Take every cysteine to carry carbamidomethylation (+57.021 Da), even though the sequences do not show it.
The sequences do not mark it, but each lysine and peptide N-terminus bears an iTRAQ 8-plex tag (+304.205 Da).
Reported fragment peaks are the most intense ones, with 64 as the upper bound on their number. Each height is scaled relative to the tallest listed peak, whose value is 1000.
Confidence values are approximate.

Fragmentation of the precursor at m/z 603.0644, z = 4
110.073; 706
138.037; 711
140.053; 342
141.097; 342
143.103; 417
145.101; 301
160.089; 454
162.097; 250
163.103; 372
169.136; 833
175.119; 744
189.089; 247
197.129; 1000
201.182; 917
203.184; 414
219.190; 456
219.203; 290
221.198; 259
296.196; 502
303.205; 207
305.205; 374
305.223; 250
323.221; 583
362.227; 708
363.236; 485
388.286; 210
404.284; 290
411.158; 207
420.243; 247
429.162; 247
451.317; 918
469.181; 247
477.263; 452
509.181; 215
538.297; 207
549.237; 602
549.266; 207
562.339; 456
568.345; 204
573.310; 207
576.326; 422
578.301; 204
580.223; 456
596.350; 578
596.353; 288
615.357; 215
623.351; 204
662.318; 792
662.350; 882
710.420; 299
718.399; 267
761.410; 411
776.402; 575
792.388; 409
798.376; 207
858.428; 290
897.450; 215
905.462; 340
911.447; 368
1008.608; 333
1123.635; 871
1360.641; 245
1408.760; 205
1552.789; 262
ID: GDVKDPESDPVIQMDR
How sure: 99%
Formula: C88[13C]14H169N27[15N]2O35S
Calculated mass: 2408.2467 Da
Precursor error: -7.5 ppm
Intensity explained: 26%
Cleavages seen: 10 of 15
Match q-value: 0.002
Protein's organism: Arachis hypogaea
Annotated peaks: 175.119 -> y1, 362.227 -> b1, 429.162 -> internal-DPES, 477.263 -> b2, 549.237 -> y4, 562.339 -> b5²⁺, 576.326 -> b3, 662.318 -> y5, 761.410 -> y6, 776.402 -> b9²⁺, 858.428 -> y7, 1008.608 -> b4, 1123.635 -> b5

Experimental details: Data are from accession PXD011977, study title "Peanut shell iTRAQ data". Sample species: Arachis hypogaea. Proteins were subjected to digestion with trypsin. The measurements were made on TripleTOF 5600.